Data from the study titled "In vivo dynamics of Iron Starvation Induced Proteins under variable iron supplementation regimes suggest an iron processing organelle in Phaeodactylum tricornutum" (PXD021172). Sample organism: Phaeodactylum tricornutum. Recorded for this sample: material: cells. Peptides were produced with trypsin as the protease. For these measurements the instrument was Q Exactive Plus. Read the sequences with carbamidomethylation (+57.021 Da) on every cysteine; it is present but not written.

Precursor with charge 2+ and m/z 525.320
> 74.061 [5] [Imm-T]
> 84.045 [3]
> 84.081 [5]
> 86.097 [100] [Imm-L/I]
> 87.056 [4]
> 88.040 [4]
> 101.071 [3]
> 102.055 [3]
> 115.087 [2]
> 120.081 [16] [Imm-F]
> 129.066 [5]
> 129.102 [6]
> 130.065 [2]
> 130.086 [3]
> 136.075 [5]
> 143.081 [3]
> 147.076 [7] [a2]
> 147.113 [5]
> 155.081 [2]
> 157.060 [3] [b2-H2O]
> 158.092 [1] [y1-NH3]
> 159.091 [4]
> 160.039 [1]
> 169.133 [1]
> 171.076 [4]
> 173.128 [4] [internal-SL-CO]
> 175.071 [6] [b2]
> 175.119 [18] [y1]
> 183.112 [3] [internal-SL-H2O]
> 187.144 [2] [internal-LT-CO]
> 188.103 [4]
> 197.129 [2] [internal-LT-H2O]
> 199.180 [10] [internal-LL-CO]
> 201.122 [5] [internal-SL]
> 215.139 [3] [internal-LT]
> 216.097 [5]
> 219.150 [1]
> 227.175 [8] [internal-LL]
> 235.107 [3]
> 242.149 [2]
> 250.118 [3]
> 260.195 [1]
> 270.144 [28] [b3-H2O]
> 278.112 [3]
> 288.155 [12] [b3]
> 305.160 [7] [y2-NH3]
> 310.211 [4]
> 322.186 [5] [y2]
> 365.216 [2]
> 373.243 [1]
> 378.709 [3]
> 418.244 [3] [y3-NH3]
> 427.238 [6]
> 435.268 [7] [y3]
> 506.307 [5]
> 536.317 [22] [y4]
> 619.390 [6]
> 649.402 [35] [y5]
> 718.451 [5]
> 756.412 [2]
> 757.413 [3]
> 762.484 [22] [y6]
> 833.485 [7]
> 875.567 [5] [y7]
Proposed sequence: SSLLLTLFR
Estimated confidence: almost certain
Other possibilities: none found
Modifications: none; Explained intensity: 72%; Backbone bonds with an ion: 7 of 8; Protein's organism: Phaeodactylum tricornutum; Observed mass: 1048.625 Da; Stretches of unproven order: none